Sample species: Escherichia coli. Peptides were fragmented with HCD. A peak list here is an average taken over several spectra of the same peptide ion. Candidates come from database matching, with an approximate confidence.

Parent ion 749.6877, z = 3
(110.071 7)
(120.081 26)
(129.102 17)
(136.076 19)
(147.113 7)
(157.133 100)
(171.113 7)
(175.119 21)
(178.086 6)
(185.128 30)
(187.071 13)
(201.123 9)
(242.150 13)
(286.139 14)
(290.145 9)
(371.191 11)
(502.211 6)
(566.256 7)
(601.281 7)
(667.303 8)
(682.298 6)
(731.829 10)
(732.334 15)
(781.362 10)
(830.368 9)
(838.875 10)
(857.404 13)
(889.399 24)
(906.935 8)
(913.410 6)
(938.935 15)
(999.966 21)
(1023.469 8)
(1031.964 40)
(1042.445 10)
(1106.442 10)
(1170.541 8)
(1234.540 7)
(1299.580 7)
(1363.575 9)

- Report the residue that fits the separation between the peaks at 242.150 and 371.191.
  The gap is 129.041, which matches glutamate (E), residue mass 129.043.

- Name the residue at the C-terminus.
  That is arginine (R).

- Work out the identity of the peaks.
  y1	175.12
y2	290.15
y4	566.26
y5	667.30
y6	830.37
y8	1106.44
y9	1234.54
y10	1363.58
y10^2+	682.30
y11^2+	731.83
y12^2+	781.36
y13^2+	838.88
y14^2+	889.40
y15^2+	938.94
y17^2+	1031.96
b2	185.13
b3	242.15
b4	371.19
y7-64	913.41
y8-64	1042.45
y9-64	1170.54
y10-64	1299.58
y14-64^2+	857.40
y15-64^2+	906.94
y17-64^2+	999.97
a2	157.13
int. IG	171.11
int. GE	187.07
int. VT	201.12
int. GEV	286.14
Imm-F	120.08
Imm-Y	136.08
y11^2+ iso1	732.33

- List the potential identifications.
  AIGEVTDVVEKEM[+15.9949]YTFEDR (99%)

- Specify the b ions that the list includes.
  b2, b3 and b4.

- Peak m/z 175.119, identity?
  m/z 175.119: y1, the last residue (R), charge 1+.

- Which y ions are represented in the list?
  y1, y2, y4, y5, y6, y8, y9, y10, y11, y12, y13, y14, y15 and y17.